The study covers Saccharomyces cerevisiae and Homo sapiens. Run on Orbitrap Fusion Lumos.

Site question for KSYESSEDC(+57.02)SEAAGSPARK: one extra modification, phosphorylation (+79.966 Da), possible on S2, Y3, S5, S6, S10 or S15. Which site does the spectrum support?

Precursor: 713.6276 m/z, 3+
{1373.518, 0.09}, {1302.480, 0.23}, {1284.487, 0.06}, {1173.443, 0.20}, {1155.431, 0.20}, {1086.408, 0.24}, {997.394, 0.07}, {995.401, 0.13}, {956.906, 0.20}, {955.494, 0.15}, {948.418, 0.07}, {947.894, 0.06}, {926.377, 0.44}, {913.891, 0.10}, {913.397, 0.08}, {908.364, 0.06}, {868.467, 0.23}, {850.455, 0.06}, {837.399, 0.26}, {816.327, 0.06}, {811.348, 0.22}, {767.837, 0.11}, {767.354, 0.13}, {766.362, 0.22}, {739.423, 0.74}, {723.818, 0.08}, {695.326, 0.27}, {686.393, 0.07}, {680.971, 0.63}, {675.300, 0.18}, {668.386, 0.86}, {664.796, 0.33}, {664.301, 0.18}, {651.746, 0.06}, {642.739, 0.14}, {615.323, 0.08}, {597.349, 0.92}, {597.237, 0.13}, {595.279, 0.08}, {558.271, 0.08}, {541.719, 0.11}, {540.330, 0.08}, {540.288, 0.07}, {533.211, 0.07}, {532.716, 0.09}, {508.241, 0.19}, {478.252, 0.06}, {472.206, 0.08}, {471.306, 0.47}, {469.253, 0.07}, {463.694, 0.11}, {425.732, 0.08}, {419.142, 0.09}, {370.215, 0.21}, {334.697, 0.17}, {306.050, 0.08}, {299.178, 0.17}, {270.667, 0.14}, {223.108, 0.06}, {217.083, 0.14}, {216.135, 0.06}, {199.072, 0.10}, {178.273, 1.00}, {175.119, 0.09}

S15 bears the modification, and the peptide is KSYESSEDC(+57.02)SEAAGS(+79.97)PARK. S15 fits y6+ at 695.326, y8+ at 837.399 and b11+ at 1302.480; the alternative, S10, fails to. The assignment to S15 agrees with y6+ at 695.326, y8+ at 837.399 and b8+ at 926.377, while the assignment to S6 does not. Judged by y6+ at 695.326, y8+ at 837.399 and b8+ at 926.377, the fit is to S15 and not to S5.

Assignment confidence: 99%
Assignments: 471.306 [y4+] | 695.326 [y6+ +GS(+79.97)] | 766.362 [y7+ +A] | 837.399 [y8+ +A] | 816.327 [y15++] | 216.135 [b2+ +KS] | 508.241 [b4+ +YE] | 595.279 [b5+ +S] | 811.348 [b7+ +SE] | 926.377 [b8+ +D] | 463.694 [b8++] | 1086.408 [b9+ +C(+57.02)] | 1173.443 [b10+ +S] | 1302.480 [b11+ +E] | 651.746 [b11++] | 1373.518 [b12+ +A] | 540.330 [y5-H3PO4+] | 270.667 [y5-H3PO4++] | 597.349 [y6-H3PO4+] | 299.178 [y6-H3PO4++] | 668.386 [y7-H3PO4+] | 334.697 [y7-H3PO4++] | 739.423 [y8-H3PO4+] | 370.215 [y8-H3PO4++] | 868.467 [y9-H3PO4+] | 955.494 [y10-H3PO4+] | 478.252 [y10-H3PO4++] | 558.271 [y11-H3PO4++] | 723.818 [y14-H3PO4++] | 913.397 [y17-H3PO4++] | 956.906 [y18-H3PO4++] | 997.394 [y18-NH3++] | 664.301 [b6-H2O+] | 908.364 [b8-H2O+] | 1155.431 [b10-H2O+] | 1284.487 [b11-H2O+] | 642.739 [b11-H2O++] | 947.894 [b18-H3PO4++] | 680.971 [prec-H3PO4+++] | 199.072 [ES-H2O internal] | 217.083 [ES internal] | 419.142 [SSED internal] | 767.354 [y7+ 13C] | 913.891 [y17-H3PO4++ 13C]